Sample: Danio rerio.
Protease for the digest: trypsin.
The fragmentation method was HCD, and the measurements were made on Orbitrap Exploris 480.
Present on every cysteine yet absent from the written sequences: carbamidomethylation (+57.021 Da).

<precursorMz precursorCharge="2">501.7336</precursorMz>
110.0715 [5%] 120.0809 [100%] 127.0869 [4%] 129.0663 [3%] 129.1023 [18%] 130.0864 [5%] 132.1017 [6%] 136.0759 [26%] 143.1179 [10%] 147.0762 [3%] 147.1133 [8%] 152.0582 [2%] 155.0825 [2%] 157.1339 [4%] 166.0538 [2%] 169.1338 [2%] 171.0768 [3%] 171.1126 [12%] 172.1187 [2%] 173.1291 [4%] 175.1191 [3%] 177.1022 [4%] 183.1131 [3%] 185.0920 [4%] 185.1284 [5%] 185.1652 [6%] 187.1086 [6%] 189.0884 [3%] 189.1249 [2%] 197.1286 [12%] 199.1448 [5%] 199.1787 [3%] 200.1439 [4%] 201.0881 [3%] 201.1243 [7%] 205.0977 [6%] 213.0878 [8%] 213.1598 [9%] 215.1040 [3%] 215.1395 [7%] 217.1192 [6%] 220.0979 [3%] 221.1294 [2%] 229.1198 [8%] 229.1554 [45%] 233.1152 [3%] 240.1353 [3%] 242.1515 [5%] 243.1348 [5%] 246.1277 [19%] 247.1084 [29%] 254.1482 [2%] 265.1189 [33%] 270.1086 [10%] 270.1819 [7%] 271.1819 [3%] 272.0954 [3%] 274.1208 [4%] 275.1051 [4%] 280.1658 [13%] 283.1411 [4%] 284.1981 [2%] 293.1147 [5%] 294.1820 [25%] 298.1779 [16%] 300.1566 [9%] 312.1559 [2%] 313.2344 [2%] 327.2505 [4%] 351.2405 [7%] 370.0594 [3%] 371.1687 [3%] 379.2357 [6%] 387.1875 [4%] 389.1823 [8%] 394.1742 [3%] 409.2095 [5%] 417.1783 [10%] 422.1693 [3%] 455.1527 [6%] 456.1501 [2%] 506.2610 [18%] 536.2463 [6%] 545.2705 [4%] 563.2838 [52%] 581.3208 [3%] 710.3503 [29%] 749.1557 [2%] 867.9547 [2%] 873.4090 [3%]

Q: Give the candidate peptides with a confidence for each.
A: EYFGPDFK 99%

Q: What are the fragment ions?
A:
ion	m/z
y1+ +K	147.1133
y2+ +F	294.1820
y3+ +D	409.2095
y4+ +P	506.2610
y5+ +G	563.2838
y6+ +F	710.3503
y7+ +Y	873.4090
b2+ +EY	293.1147
y1-H2O+	129.1023
y1-NH3+	130.0864
y5-H2O+	545.2705
b2-H2O+	275.1051
b3-H2O+	422.1693
a2+	265.1189
int. GP-CO	127.0869
int. GP	155.0825
int. FG-CO	177.1022
int. PD-CO	185.0920
int. FG	205.0977
int. PD	213.0878
int. GPD	270.1086
int. FGPD	417.1783
imm. F	120.0809
imm. Y	136.0759

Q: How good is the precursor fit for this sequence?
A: The m/z calculates to 501.7320, so the error is +3.2 ppm.

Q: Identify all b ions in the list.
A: b2.